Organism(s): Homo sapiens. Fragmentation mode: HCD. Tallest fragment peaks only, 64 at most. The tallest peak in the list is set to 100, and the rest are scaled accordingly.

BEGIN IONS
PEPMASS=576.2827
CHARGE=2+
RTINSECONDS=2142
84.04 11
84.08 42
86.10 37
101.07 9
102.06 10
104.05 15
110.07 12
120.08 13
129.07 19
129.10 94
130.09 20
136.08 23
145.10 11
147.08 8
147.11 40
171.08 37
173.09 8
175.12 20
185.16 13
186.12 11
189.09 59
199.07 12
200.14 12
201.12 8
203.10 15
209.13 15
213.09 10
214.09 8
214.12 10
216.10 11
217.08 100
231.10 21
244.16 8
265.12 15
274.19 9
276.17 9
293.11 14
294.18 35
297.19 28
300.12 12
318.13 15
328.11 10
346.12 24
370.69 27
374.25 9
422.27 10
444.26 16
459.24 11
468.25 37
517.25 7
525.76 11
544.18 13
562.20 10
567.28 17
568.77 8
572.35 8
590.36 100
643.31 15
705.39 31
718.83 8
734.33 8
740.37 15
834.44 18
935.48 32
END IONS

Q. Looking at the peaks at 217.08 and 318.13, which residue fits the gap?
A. Between the peaks lies a gap of 101.05, matching threonine (T), for which the residue mass is 101.05.

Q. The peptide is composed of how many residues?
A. Its length is 10 residues.

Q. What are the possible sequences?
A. TDTEDPAKFK
Certainty: almost certain, 99%
Also possible: n/a

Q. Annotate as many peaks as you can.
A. 590.36 -> y5; 217.08 -> b2; 129.10 -> y1-H2O; 189.09 -> a2; 84.08 -> immonium K-NH3; 147.11 -> y1; 468.25 -> y8++; 294.18 -> y2; 935.48 -> y8; 705.39 -> y6; 297.19 -> int. PAK; 346.12 -> int. DTE; 231.10 -> int. TE; 130.09 -> y1-NH3; 834.44 -> y7; 567.28 -> precursor-H2O++; 444.26 -> int. PAKF; 318.13 -> b3; 203.10 -> int. TE-CO; 120.08 -> immonium F; 544.18 -> b5-H2O; 200.14 -> int. AK; 199.07 -> b2-H2O; 300.12 -> b3-H2O; 84.04 -> immonium E-H2O; 459.24 -> y8-H2O++; 525.76 -> y9++; 213.09 -> int. DP; 422.27 -> y3; 562.20 -> b5; 102.06 -> immonium E; 328.11 -> int. DTE-H2O; 276.17 -> y2-H2O

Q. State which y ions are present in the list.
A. y1, y2, y3, y5, y6, y7, y8 and y9.